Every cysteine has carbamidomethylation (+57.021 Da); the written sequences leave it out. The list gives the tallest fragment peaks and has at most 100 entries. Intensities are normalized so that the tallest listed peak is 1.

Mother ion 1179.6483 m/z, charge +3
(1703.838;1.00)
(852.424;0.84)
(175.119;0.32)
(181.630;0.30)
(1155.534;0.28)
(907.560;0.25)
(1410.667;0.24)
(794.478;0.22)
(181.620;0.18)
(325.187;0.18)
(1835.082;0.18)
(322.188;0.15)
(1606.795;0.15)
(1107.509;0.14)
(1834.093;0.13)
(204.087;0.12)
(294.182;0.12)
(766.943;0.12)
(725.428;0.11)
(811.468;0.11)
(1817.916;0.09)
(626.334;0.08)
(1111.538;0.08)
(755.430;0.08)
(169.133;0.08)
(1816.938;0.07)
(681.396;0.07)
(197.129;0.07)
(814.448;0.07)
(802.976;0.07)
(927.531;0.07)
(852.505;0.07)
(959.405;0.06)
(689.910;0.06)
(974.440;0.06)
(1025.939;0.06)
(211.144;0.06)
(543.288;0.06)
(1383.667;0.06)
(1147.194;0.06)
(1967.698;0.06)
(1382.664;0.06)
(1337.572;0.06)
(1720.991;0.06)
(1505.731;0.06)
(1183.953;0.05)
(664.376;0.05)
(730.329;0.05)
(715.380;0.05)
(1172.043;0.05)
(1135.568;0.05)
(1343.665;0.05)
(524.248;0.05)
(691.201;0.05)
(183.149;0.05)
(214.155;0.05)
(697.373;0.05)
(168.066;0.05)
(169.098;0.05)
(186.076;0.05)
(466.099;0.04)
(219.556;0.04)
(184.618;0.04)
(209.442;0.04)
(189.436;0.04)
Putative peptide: IPVKVEQIPVQFATAVLPPVPANSFQLESDFR, strong, 90%
Chemical formula: C165H258N40O46 | Calculated monoisotopic mass: 3535.9079 Da | Precursor error: +4.3 ppm | Intensity explained: 61% | Bond coverage: 13 of 31 | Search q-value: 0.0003 | Measured neutral mass: 3535.923 Da | Residues the ladder does not order: I1-P2, V3-Q7, P9-F12, T14-A15, P19-V20, P21-E28, S29-D30
Identified fragments: 1703.838 -> y15; 852.424 -> y15 2+; 175.119 -> y1; 907.560 -> b8; 1410.667 -> y12; 794.478 -> b7; 325.187 -> int PVQ; 1835.082 -> b17 isotope; 322.188 -> y2; 1606.795 -> y14; 1834.093 -> b17; 294.182 -> int PPV; 766.943 -> b14-H2O 2+; 725.428 -> b13 2+; 811.468 -> b15 2+; 169.133 -> int PV-CO; 1816.938 -> y16; 681.396 -> b12-NH3 2+; 197.129 -> int PV; 689.910 -> b12 2+; 211.144 -> b2; 1720.991 -> b16; 524.248 -> y4; 183.149 -> a2; 169.098 -> int PA

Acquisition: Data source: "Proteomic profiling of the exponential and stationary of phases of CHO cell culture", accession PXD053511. This sample is of Cricetulus griseus origin. Sample details: strain: CHO-K1GS (non-antibody producing); material: cell pellet; medium: CD FortiCHO with 4 mM L-glutamine; treatment: cycloheximide before harvest; dose: 100 µg/ml for 5 min; time: 96 h (exponential phase). Digested with trypsin. Acquisition details: instrument Orbitrap Eclipse, fragmentation HCD.